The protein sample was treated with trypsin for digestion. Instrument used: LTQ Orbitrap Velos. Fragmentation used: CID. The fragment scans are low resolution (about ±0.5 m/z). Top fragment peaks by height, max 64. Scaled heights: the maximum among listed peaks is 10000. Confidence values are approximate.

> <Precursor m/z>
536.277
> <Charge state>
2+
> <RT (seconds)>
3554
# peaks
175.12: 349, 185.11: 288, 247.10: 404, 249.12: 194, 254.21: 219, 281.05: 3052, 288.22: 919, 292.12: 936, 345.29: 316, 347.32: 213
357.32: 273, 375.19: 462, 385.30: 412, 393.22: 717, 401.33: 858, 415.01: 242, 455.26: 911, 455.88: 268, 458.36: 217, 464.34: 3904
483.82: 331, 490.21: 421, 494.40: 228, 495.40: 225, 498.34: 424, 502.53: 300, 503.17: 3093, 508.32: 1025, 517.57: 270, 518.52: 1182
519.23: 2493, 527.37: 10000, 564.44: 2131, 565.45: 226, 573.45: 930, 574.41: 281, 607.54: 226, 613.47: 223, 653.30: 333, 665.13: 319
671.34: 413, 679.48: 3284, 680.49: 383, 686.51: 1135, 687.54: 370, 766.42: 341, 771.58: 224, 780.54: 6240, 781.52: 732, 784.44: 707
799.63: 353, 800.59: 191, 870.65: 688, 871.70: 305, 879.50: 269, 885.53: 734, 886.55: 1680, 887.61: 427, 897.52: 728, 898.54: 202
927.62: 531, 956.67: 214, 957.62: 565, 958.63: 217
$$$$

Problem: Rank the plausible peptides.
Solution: SGFTDYLLR
Certainty: very strong
Could also be: none in contention

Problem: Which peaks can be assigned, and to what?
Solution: p-H2O^2 527.37 | y6 780.54 | y7^2 464.34 | y5 679.48 | y4 564.44 | b5 508.32 | b3 292.12 | y2 288.22 | y7-H2O^2 455.26 | y3 401.33 | y6 isotope 781.52 | b8 897.52 | b4 393.22 | b7 784.44 | y7 927.62 | b4-H2O 375.19 | b5-H2O 490.21 | b6 671.34 | y5 isotope 680.49 | y1 175.12 | b7-H2O 766.42 | b6-H2O 653.30 | b8-H2O 879.50 | y4 isotope 565.45 | b8 isotope 898.54